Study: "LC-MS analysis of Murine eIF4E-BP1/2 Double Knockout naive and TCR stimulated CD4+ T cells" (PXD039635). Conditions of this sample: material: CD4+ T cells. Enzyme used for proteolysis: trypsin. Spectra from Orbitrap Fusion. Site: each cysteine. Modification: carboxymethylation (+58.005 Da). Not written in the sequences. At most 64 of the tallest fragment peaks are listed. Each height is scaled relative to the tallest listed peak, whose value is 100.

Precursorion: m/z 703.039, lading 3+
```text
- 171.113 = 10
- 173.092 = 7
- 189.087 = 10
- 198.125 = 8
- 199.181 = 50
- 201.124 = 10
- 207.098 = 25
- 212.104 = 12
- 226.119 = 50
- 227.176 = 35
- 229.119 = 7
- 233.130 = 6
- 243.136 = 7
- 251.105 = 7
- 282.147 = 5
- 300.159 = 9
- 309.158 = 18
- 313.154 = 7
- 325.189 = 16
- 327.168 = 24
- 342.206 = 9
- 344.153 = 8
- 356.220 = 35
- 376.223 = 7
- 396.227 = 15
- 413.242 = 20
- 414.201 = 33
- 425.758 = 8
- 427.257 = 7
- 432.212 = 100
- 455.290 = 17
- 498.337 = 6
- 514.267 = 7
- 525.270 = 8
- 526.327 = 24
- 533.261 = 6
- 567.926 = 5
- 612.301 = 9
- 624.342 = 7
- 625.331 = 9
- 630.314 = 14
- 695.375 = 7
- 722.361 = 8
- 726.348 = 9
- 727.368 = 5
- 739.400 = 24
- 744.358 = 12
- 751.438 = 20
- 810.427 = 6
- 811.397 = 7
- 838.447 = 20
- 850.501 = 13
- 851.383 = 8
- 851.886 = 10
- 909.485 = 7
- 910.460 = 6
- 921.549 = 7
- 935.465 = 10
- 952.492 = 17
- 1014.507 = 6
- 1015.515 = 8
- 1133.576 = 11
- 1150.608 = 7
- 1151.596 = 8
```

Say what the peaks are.
207.098 y2 +TS, 432.212 y5 +PGA, 533.261 y6 +T, 630.314 y7 +P, 744.358 y8 +N, 227.176 b2 +II, 356.220 b3 +E, 455.290 b4 +V, 526.327 b5 +A, 751.438 b7 +PQ, 921.549 b9 +VA, 189.087 y2-H2O, 414.201 y5-H2O, 612.301 y7-H2O, 726.348 y8-H2O, 199.181 a2, 171.113 int. VA, 173.092 int. AT, 198.125 int. PQ-CO, 201.124 int. EV-CO, 212.104 int. NP, 226.119 int. PQ, 229.119 int. EV, 243.136 int. IE, 282.147 int. EVA-H2O, 300.159 int. EVA, 313.154 int. NPT, 325.189 int. PQV, 327.168 int. TPGA, 342.206 int. IEV, 396.227 int. VAPQ, 413.242 int. IEVA, 525.270 int. PTPGAT, 625.331 int. PQVATQ

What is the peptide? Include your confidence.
{"IIEVAPQVATQNVNPTPGATS": 0.99}